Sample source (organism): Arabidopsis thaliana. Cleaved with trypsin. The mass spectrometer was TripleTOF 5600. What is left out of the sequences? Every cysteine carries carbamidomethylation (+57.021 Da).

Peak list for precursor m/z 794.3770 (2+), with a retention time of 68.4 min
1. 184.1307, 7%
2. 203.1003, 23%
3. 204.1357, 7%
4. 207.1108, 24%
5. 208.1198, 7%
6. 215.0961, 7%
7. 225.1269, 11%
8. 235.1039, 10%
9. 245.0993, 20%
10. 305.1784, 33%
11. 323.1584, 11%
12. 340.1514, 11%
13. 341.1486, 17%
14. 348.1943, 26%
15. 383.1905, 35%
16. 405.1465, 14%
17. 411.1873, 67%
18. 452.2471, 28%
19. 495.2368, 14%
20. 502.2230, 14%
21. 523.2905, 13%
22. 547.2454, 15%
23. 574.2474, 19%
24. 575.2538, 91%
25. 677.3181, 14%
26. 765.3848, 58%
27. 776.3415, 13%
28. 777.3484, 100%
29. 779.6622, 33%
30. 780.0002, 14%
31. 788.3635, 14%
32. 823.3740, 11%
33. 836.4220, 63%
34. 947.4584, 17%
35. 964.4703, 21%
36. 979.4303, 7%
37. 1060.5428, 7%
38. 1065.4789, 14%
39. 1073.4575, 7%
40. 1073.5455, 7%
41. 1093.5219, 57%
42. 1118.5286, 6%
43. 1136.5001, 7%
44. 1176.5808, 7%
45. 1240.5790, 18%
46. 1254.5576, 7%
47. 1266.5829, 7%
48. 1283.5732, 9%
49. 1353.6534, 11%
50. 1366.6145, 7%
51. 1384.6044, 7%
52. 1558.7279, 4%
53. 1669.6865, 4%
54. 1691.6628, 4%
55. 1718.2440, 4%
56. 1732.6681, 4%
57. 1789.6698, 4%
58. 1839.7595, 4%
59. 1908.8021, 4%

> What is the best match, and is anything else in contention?
  SFLM(+15.99)EQAGGQAFTGK (firm)

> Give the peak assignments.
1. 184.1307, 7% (?)
2. 203.1003, 23% (?)
3. 204.1357, 7% (y2)
4. 207.1108, 24% (a2)
5. 208.1198, 7% (?)
6. 215.0961, 7% (?)
7. 225.1269, 11% (?)
8. 235.1039, 10% (b2)
9. 245.0993, 20% (?)
10. 305.1784, 33% (y3)
11. 323.1584, 11% (?)
12. 340.1514, 11% (?)
13. 341.1486, 17% (?)
14. 348.1943, 26% (b3)
15. 383.1905, 35% (y8^2)
16. 405.1465, 14% (?)
17. 411.1873, 67% (?)
18. 452.2471, 28% (y4)
19. 495.2368, 14% (b4)
20. 502.2230, 14% (?)
21. 523.2905, 13% (y5)
22. 547.2454, 15% (?)
23. 574.2474, 19% (?)
24. 575.2538, 91% (?)
25. 677.3181, 14% (y13^2)
26. 765.3848, 58% (y8)
27. 776.3415, 13% (?)
28. 777.3484, 100% (?)
29. 779.6622, 33% (?)
30. 780.0002, 14% (?)
31. 788.3635, 14% (?)
32. 823.3740, 11% (b7)
33. 836.4220, 63% (y9)
34. 947.4584, 17% (y10-NH3)
35. 964.4703, 21% (y10)
36. 979.4303, 7% (?)
37. 1060.5428, 7% (?)
38. 1065.4789, 14% (b10)
39. 1073.4575, 7% (?)
40. 1073.5455, 7% (?)
41. 1093.5219, 57% (y11)
42. 1118.5286, 6% (?)
43. 1136.5001, 7% (b11)
44. 1176.5808, 7% (?)
45. 1240.5790, 18% (y12)
46. 1254.5576, 7% (?)
47. 1266.5829, 7% (?)
48. 1283.5732, 9% (b12)
49. 1353.6534, 11% (y13)
50. 1366.6145, 7% (b13-H2O)
51. 1384.6044, 7% (b13)
52. 1558.7279, 4% (?)
53. 1669.6865, 4% (?)
54. 1691.6628, 4% (?)
55. 1718.2440, 4% (?)
56. 1732.6681, 4% (?)
57. 1789.6698, 4% (?)
58. 1839.7595, 4% (?)
59. 1908.8021, 4% (?)